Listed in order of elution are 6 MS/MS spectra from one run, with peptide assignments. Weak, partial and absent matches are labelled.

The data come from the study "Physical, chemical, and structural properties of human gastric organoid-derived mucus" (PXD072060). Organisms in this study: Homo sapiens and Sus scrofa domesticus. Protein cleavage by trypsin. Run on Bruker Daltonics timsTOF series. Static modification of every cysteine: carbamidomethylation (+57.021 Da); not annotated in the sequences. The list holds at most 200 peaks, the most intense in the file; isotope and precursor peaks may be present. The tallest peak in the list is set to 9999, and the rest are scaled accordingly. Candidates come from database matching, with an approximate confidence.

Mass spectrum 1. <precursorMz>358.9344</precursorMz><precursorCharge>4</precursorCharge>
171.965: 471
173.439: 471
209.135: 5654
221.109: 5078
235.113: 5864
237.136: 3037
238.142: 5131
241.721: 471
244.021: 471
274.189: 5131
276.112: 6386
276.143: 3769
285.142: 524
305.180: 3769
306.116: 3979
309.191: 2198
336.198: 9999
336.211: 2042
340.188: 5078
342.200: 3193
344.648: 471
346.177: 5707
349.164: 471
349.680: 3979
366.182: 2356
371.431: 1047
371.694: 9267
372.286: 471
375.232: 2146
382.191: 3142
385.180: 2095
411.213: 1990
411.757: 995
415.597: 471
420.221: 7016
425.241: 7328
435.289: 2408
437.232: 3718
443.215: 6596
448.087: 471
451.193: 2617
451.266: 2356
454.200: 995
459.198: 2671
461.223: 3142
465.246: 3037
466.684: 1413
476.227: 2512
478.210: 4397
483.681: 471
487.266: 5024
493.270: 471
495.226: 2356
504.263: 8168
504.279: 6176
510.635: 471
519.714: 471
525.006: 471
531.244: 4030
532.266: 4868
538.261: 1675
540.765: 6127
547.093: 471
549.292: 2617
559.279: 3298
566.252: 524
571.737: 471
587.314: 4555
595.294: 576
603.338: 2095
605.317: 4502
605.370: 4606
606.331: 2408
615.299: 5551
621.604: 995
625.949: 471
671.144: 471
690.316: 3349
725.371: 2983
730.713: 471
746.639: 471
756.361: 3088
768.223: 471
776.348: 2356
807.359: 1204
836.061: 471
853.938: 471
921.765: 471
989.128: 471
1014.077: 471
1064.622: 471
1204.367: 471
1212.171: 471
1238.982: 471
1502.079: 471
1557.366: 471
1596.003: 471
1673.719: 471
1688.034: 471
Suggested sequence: VHVEEPHTETVR, 99%
Precursor mass error: -1.5 ppm
Bond coverage: 9 of 11
Annotated peaks: 237.136 b2, 274.189 y2, 336.198 b3, 346.177 b6++, 371.694 y6++, 375.232 y3, 411.213 y7-H2O++, 420.221 y7++, 465.246 b4, 476.227 y8-NH3++, 504.279 y4, 587.314 y5-H2O, 605.317 y5, 725.371 y6-NH3

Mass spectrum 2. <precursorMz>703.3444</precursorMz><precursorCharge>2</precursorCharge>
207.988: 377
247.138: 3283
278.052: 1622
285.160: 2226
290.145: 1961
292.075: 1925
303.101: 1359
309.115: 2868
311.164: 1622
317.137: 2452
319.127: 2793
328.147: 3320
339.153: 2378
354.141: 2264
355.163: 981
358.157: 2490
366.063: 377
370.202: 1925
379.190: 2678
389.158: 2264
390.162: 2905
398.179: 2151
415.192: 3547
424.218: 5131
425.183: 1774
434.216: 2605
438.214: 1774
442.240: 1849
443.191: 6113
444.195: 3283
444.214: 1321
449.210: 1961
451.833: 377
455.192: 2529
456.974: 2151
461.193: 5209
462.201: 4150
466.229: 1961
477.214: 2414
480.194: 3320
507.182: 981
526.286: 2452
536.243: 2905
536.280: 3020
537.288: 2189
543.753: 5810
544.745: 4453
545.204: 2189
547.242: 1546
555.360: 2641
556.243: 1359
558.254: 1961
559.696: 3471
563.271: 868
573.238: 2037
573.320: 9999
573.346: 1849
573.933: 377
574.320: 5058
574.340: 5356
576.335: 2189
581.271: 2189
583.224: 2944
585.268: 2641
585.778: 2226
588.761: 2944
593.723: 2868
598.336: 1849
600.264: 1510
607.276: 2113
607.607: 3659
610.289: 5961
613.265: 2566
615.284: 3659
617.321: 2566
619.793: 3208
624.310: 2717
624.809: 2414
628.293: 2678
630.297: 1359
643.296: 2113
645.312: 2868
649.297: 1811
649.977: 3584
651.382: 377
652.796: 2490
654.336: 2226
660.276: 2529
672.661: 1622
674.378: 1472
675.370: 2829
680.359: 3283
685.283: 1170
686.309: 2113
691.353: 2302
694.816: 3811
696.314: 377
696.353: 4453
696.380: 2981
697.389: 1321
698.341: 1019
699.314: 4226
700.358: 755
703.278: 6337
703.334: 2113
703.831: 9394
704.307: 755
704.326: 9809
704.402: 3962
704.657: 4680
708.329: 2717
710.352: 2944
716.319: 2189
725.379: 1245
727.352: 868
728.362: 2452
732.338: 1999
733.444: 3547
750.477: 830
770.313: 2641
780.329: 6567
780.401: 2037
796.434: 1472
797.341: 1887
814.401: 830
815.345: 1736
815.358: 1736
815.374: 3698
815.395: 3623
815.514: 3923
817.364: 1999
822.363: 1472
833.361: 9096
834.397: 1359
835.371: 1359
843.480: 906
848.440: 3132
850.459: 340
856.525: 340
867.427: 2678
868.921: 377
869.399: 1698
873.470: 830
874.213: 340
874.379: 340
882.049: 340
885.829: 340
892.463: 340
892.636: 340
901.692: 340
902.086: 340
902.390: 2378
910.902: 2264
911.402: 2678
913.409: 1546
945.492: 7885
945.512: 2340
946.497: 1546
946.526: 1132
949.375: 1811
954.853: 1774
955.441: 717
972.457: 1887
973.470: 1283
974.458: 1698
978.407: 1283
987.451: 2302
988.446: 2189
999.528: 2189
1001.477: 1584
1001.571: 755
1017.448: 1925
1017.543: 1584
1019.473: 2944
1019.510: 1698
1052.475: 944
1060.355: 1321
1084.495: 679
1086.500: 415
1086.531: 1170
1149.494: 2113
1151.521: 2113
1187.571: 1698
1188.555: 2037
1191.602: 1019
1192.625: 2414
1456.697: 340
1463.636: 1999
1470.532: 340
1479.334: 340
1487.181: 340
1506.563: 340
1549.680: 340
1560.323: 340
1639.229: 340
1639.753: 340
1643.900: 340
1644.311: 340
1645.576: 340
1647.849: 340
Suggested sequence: ASGSSAPSSTPGTVSL, 75%; none of these, 25%
Annotated peaks: 390.162 b5, 443.191 b6-H2O, 444.195 b6-H2O iso1, 461.193 b6, 558.254 b7, 573.320 y6, 574.320 y6 iso1, 674.378 y7, 815.358 b10-H2O, 833.361 b10, 848.440 y9, 945.492 y10, 946.497 y10 iso1, 987.451 b12, 988.446 b12 iso1, 1187.571 b14

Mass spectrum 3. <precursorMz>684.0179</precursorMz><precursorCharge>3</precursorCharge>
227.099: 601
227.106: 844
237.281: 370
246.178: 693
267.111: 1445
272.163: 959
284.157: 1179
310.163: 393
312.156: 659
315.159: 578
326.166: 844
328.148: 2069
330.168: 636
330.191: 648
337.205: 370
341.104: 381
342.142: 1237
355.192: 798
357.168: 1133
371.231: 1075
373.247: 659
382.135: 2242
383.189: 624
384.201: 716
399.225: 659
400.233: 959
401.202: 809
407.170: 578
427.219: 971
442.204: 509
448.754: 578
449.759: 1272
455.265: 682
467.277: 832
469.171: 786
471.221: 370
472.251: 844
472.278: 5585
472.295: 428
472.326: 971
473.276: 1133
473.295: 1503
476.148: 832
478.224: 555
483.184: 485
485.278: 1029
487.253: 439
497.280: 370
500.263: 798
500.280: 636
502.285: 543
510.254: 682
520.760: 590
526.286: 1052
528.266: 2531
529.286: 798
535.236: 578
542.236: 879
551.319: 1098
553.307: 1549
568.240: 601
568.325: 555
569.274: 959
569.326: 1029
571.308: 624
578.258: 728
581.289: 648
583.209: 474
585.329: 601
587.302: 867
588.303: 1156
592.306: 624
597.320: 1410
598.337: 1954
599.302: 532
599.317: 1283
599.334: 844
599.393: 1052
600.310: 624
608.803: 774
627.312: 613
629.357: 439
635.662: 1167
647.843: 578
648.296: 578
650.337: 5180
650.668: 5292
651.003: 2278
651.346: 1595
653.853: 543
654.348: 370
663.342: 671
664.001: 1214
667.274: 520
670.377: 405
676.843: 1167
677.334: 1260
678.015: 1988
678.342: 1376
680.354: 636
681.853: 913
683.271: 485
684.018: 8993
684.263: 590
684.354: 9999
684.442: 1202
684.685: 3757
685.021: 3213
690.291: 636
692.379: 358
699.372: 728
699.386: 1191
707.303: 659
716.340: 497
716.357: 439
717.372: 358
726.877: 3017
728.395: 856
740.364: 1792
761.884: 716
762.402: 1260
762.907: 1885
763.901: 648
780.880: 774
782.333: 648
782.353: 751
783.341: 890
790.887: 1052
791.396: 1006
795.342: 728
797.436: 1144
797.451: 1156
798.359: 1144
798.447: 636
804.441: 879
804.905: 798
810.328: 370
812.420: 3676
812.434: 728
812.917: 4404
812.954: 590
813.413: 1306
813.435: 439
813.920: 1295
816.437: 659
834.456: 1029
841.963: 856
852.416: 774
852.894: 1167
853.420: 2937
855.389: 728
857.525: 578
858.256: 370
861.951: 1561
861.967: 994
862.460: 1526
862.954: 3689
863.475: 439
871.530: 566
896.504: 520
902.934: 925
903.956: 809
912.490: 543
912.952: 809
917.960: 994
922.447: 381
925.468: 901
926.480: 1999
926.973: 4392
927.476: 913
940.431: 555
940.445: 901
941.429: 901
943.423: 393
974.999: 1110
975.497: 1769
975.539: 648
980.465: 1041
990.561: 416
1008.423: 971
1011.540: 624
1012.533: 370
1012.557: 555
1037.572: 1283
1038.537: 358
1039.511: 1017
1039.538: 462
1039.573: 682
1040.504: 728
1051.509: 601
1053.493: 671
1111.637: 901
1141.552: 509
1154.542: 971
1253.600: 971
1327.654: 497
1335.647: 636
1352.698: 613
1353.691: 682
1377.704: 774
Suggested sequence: unassigned

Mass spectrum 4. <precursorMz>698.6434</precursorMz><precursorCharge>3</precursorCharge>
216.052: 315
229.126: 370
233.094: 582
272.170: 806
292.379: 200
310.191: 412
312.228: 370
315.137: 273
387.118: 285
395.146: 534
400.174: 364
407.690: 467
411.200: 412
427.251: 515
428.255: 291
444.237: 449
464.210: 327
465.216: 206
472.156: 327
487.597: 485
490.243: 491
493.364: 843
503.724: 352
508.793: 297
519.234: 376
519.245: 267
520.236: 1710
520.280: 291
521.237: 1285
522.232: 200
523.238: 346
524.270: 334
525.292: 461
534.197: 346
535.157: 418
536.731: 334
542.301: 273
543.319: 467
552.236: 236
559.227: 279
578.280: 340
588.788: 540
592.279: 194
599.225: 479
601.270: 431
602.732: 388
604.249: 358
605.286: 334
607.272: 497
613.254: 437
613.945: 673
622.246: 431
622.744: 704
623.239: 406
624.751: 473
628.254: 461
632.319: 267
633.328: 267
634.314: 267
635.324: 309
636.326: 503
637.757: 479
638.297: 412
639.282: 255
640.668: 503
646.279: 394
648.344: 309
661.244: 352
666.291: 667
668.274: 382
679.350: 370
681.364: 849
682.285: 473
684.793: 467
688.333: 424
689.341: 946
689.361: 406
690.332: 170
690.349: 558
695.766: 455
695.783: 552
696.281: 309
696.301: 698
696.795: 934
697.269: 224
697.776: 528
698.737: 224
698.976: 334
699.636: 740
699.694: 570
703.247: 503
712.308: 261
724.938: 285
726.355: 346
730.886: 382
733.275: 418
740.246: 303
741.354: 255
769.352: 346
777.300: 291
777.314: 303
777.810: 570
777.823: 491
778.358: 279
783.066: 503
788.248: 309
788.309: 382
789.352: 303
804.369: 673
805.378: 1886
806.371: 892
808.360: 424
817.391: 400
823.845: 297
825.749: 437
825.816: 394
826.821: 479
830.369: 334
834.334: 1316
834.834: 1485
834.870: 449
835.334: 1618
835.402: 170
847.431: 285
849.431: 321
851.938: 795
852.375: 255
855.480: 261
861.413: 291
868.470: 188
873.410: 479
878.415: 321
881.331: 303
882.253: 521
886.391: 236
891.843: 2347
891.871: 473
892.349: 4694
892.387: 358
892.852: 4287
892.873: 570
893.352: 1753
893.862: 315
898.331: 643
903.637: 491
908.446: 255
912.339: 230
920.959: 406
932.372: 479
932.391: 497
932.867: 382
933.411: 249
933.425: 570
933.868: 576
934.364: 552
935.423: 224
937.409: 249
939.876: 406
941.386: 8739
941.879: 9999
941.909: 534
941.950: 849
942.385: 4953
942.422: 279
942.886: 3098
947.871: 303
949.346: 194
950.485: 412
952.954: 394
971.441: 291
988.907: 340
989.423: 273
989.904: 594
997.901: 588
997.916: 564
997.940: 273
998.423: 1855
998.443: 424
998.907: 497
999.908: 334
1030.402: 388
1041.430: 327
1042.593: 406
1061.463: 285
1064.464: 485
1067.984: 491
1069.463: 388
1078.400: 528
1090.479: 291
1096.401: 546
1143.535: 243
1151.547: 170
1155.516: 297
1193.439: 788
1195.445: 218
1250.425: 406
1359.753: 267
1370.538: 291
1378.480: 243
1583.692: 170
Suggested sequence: unidentified

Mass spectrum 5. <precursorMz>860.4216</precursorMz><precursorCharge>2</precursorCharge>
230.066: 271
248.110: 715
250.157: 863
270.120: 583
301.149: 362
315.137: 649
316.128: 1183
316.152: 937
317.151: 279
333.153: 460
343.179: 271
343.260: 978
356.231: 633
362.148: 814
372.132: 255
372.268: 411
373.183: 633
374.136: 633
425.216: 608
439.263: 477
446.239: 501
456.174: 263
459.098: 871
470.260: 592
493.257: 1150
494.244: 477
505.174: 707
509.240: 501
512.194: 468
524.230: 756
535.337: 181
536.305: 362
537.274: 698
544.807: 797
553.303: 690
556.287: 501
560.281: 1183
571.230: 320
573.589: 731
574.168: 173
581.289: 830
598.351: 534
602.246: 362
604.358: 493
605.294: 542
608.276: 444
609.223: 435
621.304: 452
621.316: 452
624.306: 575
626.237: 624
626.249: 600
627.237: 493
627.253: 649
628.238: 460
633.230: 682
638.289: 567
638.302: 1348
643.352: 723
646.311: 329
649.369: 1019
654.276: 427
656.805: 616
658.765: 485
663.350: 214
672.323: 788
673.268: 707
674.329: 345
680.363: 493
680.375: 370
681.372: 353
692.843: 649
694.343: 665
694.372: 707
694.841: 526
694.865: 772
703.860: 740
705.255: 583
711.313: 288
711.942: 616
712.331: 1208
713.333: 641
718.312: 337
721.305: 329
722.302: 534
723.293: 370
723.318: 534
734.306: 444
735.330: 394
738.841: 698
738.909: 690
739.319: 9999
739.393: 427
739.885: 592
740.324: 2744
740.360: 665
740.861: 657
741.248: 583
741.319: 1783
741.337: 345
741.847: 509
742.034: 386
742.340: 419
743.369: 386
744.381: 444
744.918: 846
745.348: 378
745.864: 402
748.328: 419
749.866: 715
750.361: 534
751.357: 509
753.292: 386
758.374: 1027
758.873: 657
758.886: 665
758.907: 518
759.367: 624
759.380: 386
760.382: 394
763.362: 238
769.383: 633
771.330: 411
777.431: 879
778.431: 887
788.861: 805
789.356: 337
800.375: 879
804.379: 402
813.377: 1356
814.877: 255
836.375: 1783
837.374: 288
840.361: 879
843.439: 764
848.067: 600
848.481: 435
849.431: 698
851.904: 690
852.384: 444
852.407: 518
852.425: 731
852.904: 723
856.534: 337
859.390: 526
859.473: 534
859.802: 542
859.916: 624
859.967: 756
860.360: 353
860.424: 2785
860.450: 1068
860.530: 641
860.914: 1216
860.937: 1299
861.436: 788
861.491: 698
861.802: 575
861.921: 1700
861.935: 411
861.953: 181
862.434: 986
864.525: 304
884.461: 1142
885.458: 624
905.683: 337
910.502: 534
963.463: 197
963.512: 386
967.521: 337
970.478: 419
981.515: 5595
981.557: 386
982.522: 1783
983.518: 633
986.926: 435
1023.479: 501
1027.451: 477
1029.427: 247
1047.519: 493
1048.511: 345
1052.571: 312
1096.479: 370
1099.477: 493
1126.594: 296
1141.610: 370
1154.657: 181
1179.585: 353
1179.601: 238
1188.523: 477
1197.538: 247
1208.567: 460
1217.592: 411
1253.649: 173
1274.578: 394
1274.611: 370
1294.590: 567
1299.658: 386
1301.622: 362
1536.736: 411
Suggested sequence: MDHQNIPPLNNLQW, 99%
Precursor mass error: +5.1 ppm
Bond coverage: 9 of 13
Annotated peaks: 316.128 y2-NH3, 333.153 y2, 446.239 y3, 512.194 b4, 560.281 y4, 626.237 b5, 627.237 b5 iso1, 649.369 PPLNNL internal, 674.329 y5, 680.375 PLNNLQ internal, 694.343 b12++, 694.841 b12++ iso1, 721.305 b6-H2O, 722.302 b6-NH3, 739.319 b6, 740.324 b6 iso1, 749.866 b13-NH3++, 750.361 b13-NH3++ iso1, 758.374 b13++, 758.873 b13++ iso1, 836.375 b7, 837.374 b7 iso1, 851.904 precursor-NH3++, 852.407 precursor-NH3++ iso1, 852.904 precursor-NH3++ iso2, 884.461 y7, 885.458 y7 iso1, 981.515 y8, 982.522 y8 iso1, 983.518 y8 iso2, 1274.611 b11

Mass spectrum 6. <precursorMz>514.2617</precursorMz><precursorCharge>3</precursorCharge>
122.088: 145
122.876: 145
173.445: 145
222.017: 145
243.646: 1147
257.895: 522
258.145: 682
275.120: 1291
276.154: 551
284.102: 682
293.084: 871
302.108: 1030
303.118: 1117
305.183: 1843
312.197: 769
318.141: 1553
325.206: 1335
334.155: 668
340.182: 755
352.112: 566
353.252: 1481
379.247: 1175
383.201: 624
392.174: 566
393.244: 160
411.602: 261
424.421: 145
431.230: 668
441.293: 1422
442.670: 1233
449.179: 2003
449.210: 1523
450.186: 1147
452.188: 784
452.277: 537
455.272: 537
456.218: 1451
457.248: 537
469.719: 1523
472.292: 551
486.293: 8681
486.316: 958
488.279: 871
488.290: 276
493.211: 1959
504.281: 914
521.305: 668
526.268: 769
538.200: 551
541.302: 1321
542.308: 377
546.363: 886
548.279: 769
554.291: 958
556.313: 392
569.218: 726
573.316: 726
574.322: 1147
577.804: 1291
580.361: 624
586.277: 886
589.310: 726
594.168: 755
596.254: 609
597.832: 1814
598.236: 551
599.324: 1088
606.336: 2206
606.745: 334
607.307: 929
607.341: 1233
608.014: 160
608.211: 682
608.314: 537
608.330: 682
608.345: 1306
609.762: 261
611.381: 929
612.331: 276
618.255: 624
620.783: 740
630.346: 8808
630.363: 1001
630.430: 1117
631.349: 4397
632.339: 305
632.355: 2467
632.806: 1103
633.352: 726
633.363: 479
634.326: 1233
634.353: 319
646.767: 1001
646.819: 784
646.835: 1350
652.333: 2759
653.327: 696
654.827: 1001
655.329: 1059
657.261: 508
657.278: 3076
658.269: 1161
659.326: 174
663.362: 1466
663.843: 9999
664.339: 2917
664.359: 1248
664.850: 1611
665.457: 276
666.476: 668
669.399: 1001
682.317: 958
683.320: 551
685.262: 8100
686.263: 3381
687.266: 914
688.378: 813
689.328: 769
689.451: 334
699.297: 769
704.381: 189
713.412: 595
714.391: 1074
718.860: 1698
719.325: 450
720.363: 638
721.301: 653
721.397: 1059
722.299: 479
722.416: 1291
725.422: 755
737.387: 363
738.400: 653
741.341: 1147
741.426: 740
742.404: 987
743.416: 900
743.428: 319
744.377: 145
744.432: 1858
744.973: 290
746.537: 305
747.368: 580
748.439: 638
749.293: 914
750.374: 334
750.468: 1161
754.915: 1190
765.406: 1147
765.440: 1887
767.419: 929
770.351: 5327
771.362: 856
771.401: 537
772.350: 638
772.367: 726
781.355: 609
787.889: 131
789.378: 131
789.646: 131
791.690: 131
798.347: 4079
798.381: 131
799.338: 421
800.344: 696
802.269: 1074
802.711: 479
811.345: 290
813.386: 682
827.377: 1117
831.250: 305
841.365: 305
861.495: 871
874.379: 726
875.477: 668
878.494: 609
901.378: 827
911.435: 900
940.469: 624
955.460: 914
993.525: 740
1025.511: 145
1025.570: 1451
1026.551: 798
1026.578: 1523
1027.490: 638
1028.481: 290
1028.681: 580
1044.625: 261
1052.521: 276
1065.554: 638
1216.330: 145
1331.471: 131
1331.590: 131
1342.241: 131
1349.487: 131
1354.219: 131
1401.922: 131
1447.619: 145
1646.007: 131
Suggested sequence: none found